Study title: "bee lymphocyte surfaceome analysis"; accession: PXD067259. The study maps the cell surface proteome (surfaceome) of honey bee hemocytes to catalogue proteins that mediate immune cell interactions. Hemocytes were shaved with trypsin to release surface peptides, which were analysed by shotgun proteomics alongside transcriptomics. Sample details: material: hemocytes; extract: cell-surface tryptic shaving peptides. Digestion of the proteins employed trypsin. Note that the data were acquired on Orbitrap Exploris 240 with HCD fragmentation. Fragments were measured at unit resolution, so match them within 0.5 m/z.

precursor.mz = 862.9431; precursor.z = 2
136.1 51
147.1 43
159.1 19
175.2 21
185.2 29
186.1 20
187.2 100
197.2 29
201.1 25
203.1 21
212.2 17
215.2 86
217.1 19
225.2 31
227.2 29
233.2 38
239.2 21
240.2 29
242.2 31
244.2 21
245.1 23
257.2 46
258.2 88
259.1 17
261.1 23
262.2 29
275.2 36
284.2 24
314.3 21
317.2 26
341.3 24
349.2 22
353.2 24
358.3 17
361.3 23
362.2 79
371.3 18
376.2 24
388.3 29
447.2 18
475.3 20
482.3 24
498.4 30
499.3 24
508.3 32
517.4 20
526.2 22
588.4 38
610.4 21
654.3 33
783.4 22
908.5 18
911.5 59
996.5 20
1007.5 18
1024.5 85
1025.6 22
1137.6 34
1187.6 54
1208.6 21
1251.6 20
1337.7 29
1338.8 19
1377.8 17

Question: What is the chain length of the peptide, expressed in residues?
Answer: Number of residues: 15.

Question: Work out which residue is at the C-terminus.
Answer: K = lysine.

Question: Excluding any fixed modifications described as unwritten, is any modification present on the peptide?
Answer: No modification to report.

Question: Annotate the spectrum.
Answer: 147.1 [y1]; 275.2 [y2]; 388.3 [y3]; 517.4 [y4]; 588.4 [y5]; 203.1 [b2]; 526.2 [b5]; 654.3 [b6]; 783.4 [b7]; 911.5 [b8]; 1024.5 [b9]; 1137.6 [b10]; 1208.6 [b11]; 1337.7 [b12]; 257.2 [y2-H2O]; 258.2 [y2-NH3]; 185.2 [b2-H2O]; 284.2 [b3-H2O]; 508.3 [b5-H2O]; 1007.5 [b9-NH3]; 175.2 [a2]; 361.3 [a4]; 498.4 [a5]; 996.5 [a9]; 371.3 [y3-NH3 or b4-H2O]; 1025.6 [b9 isotope]; 1338.8 [b12 isotope]

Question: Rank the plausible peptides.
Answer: DSVSHQEQLIAEIQK
Est. probability: 99%

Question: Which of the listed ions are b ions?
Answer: b2, b5, b6, b7, b8, b9, b10, b11 and b12.